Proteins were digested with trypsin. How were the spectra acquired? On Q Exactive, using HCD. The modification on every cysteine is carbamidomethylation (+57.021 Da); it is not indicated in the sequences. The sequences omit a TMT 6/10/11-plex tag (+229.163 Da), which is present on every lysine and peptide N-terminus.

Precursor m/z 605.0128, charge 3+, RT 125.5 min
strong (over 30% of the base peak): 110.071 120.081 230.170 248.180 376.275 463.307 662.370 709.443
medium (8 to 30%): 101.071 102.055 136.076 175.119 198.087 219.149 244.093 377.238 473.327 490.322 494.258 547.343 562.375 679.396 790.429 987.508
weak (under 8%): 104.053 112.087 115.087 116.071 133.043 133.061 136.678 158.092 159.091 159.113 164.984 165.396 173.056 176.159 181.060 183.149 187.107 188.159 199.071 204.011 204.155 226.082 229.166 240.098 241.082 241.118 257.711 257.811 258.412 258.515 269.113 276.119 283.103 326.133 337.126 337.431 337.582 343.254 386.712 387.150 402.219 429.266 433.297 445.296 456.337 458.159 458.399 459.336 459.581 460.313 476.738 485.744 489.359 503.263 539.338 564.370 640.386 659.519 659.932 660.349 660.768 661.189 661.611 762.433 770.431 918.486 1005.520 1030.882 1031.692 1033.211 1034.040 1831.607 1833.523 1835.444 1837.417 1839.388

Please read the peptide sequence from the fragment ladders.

The 3+ precursor ion, m/z 605.0128, has neutral mass 1812.017 Da.

The y series is read from the C-terminus and starts from water plus a proton (19.018):
y1 376.275: +357.257 = K(+229.16)
y2 463.307: +87.032 = S
y3 562.375: +99.068 = V
y4 709.443: +147.068 = F
From the final y ion to the full peptide (MH+): 1103.58 = a gap of unknown composition

b-ion ladder, read starting at the N-terminus, from a single proton (1.007):
b1 377.238: +376.231 = F with the terminal +229.16
b2 490.322: +113.084 = L/I
b3 547.343: +57.021 = G
b4 662.370: +115.027 = D
b5 790.429: +128.059 = Q
b6 918.486: +128.057 = Q
b7 1005.520: +87.034 = S

Across the two ladders, b 1005.520 to the complement of y 709.443: 99.07 = V

With a calculated mass of 1812.019 Da, FLGDQQSVFVSK is the matched peptide. The masses do not tell L from I, so that choice is not read from the ladders.

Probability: 0.99
Peaks accounted for: immonium Q (101.071); immonium F (120.081); cleaved tag (230.170); y1+ (376.275); b1+ (377.238); y2-H2O+ (445.296); y2+ (463.307); b2+ (490.322); b3+ (547.343); y3+ (562.375); b4+ (662.370); y4+ (709.443); a5+ (762.433); b5+ (790.429); b6+ (918.486); b7-H2O+ (987.508); b7+ (1005.520)